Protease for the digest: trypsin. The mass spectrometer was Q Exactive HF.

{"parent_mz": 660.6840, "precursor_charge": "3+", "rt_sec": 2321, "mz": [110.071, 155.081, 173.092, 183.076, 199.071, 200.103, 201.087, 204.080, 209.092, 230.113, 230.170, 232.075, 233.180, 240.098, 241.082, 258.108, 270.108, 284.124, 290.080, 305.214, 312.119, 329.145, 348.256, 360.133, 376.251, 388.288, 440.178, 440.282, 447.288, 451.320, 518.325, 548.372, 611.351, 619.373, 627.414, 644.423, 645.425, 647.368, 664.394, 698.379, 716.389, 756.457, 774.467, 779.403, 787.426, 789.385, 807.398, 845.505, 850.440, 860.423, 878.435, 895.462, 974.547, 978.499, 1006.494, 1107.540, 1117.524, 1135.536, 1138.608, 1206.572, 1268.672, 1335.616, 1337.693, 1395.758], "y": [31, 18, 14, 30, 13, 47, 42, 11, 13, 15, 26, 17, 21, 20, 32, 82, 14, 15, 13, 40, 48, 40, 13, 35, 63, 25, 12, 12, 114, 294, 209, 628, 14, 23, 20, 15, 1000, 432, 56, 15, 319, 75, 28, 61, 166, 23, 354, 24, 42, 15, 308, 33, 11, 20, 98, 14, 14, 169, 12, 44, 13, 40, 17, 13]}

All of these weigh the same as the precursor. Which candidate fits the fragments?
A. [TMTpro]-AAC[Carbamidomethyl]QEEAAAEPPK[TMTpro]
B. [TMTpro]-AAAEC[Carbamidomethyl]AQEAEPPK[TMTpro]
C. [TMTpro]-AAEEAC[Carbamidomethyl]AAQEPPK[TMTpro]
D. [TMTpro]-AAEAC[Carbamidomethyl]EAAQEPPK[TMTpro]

B. Number of matched b and y ions: 10 for A, 16 for B, 8 for C and 10 for D.

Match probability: 99%
Fragment annotation:
| m/z | ion |
|---|---|
| 451.320 | y_1 |
| 548.372 | y_2 |
| 645.425 | y_3 |
| 774.467 | y_4 |
| 845.505 | y_5 |
| 974.547 | y_6 |
| 376.251 | b_1 |
| 447.288 | b_2 |
| 518.325 | b_3 |
| 647.368 | b_4 |
| 807.398 | b_5 |
| 878.435 | b_6 |
| 1006.494 | b_7 |
| 1135.536 | b_8 |
| 1206.572 | b_9 |
| 1335.616 | b_10 |
| 627.414 | y_3-H2O |
| 756.457 | y_4-H2O |
| 789.385 | b_5-H2O |
| 860.423 | b_6-H2O |
| 1117.524 | b_8-H2O |
| 348.256 | a_1 |
| 619.373 | a_4 |
| 779.403 | a_5 |
| 850.440 | a_6 |
| 978.499 | a_7 |
| 1107.540 | a_8 |
| 173.092 | internal AE-CO |
| 183.076 | internal AE-H2O |
| 200.103 | internal AQ |
| 201.087 | internal AE |
| 204.080 | internal C[Carbamidomethyl]A-CO |
| 230.113 | internal QE-CO |
| 232.075 | internal C[Carbamidomethyl]A |
| 240.098 | internal QE-H2O |
| 258.108 | internal QE |
| 290.080 | internal EC[Carbamidomethyl] |
| 329.145 | internal AQE |
| 360.133 | internal C[Carbamidomethyl]AQ |
| 305.214 | whole tag |